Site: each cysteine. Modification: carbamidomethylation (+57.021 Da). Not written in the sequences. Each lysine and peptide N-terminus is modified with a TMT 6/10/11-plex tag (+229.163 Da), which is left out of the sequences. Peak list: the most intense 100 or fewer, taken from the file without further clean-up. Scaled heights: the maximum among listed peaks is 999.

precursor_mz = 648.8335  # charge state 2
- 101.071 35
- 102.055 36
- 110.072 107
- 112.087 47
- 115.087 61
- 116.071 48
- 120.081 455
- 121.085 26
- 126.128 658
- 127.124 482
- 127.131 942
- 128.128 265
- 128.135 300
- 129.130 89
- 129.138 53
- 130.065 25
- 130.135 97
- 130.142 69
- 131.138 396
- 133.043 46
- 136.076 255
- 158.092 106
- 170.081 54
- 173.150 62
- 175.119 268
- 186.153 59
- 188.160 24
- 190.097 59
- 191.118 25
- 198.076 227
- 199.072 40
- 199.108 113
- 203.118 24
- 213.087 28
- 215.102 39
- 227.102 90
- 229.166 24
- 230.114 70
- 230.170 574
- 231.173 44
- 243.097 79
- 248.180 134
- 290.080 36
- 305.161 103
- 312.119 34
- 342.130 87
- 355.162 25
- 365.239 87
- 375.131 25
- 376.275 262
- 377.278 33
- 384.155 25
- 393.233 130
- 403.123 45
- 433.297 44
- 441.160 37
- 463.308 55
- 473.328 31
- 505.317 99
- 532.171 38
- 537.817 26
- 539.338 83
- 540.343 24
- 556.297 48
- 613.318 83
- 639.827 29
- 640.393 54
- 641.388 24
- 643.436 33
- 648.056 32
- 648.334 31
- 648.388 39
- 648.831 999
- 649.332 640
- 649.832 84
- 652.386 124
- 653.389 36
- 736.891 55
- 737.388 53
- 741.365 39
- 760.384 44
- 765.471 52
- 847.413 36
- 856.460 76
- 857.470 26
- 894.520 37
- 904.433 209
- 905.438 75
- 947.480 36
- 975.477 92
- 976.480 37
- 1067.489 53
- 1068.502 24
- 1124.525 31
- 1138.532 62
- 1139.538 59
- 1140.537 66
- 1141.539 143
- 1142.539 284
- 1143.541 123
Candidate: YYGFSGAFR (99%)
Theoretical neutral mass: 1295.6502 Da
Share of listed intensity explained: 66%
Bonds covered: 8 of 8
Observed mass: 1295.652 Da
Stretches of unproven order: none
Fragment annotation: precursor(2+) (648.83) | reporter ion (127.13) | reporter ion (126.13) | precursor(2+) iso1 (649.33) | tag ion (230.17) | reporter ion (127.12) | F immonium (120.08) | reporter ion (131.14) | reporter ion (128.14) | y1 (175.12) | reporter ion (128.13) | Y immonium (136.08) | b6 (904.43) | b1 (393.23) | y1-NH3 (158.09) | y2-NH3 (305.16) | reporter ion (130.14) | b7 (975.48) | reporter ion (129.13) | a1 (365.24) | precursor(2+) iso2 (649.83) | b3 (613.32) | b6 iso1 (905.44) | reporter ion (130.14) | reporter ion (129.14) | b2 (556.30) | R-NH3 immonium (112.09) | b4 (760.38) | tag ion iso1 (231.17) | y7 (741.37) | b7 iso1 (976.48) | a7 (947.48) | b5 (847.41) | precursor-H2O(2+) (639.83) | F immonium iso1 (121.09)

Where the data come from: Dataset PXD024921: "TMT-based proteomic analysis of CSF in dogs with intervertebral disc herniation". Sampled organism(s): Canis lupus familiaris. Sample conditions: material: cerebrospinal fluid; multiplexed groups: intervertebral disc herniation and healthy control, with pooled internal standard. The proteins had been digested by trypsin. The peptides were measured on Q Exactive Plus.